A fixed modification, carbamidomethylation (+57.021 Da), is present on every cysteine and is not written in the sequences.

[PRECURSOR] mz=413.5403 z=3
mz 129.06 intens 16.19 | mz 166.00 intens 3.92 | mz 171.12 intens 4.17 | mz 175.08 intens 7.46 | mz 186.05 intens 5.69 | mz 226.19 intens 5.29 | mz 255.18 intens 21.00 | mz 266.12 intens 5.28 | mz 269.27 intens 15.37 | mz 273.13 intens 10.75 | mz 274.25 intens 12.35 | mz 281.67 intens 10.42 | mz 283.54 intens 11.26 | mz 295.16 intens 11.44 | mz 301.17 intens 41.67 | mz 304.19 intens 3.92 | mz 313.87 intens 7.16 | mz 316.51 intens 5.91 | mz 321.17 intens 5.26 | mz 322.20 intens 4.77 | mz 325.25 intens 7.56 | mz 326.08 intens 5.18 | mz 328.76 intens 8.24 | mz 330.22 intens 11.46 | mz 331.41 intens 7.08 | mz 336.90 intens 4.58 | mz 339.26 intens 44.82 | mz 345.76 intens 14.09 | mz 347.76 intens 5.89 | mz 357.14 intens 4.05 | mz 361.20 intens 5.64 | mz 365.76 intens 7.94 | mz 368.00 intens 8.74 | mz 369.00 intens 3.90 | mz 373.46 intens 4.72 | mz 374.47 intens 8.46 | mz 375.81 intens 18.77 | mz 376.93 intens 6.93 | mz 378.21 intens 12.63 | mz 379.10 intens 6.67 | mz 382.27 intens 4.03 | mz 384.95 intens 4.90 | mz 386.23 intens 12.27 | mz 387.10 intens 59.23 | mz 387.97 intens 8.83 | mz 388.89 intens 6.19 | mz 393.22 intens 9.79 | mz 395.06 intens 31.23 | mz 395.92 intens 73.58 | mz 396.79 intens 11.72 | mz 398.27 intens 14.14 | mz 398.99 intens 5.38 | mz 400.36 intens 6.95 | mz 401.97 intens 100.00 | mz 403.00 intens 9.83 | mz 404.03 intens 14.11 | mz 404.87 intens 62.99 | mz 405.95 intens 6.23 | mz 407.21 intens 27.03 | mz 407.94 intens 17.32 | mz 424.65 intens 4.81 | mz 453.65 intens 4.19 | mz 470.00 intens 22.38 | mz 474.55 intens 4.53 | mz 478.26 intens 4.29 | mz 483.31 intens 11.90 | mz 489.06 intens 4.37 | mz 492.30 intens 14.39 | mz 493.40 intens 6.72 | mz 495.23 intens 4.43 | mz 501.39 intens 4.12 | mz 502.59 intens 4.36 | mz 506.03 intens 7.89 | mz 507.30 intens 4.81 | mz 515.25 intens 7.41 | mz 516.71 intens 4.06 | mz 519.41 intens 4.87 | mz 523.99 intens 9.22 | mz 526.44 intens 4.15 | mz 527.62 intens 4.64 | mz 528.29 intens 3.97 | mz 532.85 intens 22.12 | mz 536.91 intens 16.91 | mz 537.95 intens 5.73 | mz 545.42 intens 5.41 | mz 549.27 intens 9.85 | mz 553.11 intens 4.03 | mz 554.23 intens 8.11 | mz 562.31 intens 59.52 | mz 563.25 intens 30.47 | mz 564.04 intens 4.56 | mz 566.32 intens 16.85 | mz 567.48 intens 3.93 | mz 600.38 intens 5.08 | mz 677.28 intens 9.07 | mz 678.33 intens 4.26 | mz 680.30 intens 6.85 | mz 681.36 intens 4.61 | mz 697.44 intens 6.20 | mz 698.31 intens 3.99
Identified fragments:
- 175.08: y1 +R
- 274.25: y2 +V
- 562.31: y4 +CQ
- 281.67: y4++
- 345.76: y5++ +Q
- 374.47: y6++ +G
- 304.19: b2 +RF
- 492.30: b4 +TS
- 549.27: b5 +G
- 677.28: b6 +Q
- 339.26: b6++
- 483.31: b8++ +CQ
- 330.22: b6-H2O++
- 532.85: b9++ or y9-H2O++
- 678.33: b6 isotope
Putative peptide: RFTSGQCQVR (prob. 0.99)
Molecular formula: C50H83N19O16S
Monoisotopic mass: 1237.5986 Da
Error: +0.4 ppm
Bond coverage: 6 of 9
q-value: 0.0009
Source protein: 1-acyl-sn-glycerol-3-phosphate acyltransferase alpha (AGPAT1, Q99943)
Residues: 223-232
Neutral mass: 1237.599 Da
Residues whose order the peaks leave open: R1-F2, T3-S4, C7-Q8

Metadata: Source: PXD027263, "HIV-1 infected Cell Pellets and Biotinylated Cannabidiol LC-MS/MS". The sample was taken from Homo sapiens. Sample details: strain: U1 (HIV-1 infected promonocytic cell line); material: cell lysate, PMA-differentiated monocyte-derived macrophages; treatment: biotinylated cannabidiol bait; extract: streptavidin pull-down, high salt wash (TNE300 + 0.1% NP40). The proteins had been digested by trypsin. Setup: Orbitrap Fusion, CID. Fragment m/z values are accurate only to about 0.5.